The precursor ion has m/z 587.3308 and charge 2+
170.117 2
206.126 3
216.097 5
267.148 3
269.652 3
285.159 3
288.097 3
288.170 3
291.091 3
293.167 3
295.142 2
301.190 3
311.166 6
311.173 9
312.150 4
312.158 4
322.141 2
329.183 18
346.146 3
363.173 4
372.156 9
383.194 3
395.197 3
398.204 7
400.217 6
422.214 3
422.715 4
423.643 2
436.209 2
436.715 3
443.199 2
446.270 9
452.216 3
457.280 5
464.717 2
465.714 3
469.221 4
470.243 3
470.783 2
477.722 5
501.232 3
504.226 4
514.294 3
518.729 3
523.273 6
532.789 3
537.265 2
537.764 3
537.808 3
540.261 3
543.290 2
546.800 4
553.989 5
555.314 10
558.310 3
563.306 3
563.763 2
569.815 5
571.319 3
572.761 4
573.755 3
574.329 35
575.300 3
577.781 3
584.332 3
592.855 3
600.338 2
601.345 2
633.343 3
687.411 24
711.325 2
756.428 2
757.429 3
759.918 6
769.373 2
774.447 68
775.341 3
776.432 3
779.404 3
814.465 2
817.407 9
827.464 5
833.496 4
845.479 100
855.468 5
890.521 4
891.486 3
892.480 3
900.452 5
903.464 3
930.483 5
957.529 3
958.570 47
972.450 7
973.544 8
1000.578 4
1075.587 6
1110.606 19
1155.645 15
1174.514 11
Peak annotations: {"446.270": "y4", "574.329": "y5 +Q", "687.411": "y6 +I", "774.447": "y7 +S", "845.479": "y8 +A", "958.570": "y9 +L", "216.097": "b2 +NT", "329.183": "b3 +L", "400.217": "b4 +A", "600.338": "b6 +SI", "756.428": "y7-H2O", "827.464": "y8-H2O", "470.783": "y9-H2O 2+", "311.173": "b3-H2O", "312.158": "b3-NH3", "383.194": "b4-NH3", "301.190": "a3"}
Peptide: NTLASIQSIAR
Estimated confidence: 99%
Modifications: none | Elemental formula: C49H88N16O17 | Theoretical neutral mass: 1172.6513 Da | Mass error: -3.7 ppm | Explained intensity: 50% | Bonds covered: 6 of 10 | Protein: histidine kinase (CCNA_03143, A0A0H3CBI6) | Location: 395-405 | Measured neutral mass: 1172.647 Da | Order taken from the database: N1-T2, S8-R11

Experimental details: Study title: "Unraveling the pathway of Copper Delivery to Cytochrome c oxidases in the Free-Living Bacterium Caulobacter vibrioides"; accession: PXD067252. Taxon: Caulobacter vibrioides NA1000. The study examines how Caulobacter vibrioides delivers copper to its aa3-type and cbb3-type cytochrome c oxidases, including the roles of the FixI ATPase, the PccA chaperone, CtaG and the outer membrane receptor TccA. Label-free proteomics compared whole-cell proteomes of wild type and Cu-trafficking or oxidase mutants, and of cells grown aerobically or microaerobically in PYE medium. Sample conditions: strain: NA1000; material: whole cells. Digestion enzyme: trypsin. Acquisition was done on timsTOF Pro.